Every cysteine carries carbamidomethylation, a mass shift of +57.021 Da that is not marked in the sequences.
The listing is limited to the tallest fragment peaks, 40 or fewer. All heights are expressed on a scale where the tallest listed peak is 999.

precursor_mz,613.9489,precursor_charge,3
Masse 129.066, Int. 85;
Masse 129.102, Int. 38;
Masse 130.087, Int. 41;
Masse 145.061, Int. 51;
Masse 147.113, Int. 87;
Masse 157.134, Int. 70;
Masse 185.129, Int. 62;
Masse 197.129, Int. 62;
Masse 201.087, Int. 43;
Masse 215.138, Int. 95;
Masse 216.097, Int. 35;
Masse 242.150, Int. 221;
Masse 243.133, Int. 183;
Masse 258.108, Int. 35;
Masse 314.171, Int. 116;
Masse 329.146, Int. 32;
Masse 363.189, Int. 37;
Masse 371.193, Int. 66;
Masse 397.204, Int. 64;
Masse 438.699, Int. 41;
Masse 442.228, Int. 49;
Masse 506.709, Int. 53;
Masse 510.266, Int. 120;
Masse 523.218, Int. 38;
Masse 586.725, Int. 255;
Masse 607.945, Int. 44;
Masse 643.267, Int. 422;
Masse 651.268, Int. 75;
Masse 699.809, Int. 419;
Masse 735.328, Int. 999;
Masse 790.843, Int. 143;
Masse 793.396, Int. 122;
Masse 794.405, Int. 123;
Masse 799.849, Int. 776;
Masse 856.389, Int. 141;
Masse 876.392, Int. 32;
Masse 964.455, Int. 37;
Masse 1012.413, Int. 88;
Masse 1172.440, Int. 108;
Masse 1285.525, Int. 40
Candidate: no peptide assigned
Neutral mass: 1838.825 Da

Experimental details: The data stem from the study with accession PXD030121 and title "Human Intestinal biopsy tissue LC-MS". Organism of origin: Homo sapiens. Experimental condition: material: colon biopsy tissue; clinical group: severe ulcerative colitis; treatment: none (no infliximab history). Enzyme: trypsin. Run on Orbitrap Exploris 480, fragmented with HCD.